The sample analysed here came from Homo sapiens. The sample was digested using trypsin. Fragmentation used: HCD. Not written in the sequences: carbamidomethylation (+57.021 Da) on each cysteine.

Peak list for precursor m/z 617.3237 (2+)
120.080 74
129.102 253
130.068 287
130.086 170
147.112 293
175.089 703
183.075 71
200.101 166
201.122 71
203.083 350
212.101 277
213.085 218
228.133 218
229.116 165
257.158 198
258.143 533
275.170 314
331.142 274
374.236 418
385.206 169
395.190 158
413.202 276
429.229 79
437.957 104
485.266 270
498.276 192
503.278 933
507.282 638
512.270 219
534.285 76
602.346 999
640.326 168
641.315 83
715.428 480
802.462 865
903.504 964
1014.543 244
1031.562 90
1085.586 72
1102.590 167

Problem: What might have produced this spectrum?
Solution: MAQTSLVEVQK
Est. probability: 0.99

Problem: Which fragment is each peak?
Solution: 129.102 y1-H2O | 130.086 y1-NH3 | 147.112 y1 | 175.089 a2 | 200.101 int AQ | 201.122 int SL | 203.083 b2 | 228.133 int VQ | 229.116 int VE | 257.158 y2-H2O | 258.143 y2-NH3 | 275.170 y2 | 331.142 b3 | 374.236 y3 | 429.229 int SLVE | 485.266 y4-H2O | 503.278 y4 | 507.282 y9-H2O 2+ | 602.346 y5 | 715.428 y6 | 802.462 y7 | 903.504 y8 | 1014.543 y9-NH3 | 1031.562 y9 | 1085.586 y10-NH3 | 1102.590 y10

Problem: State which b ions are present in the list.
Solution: b2 and b3.

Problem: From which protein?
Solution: Testis-expressed protein 13A (TEX13A, Q9BXU3), residues 131 to 141.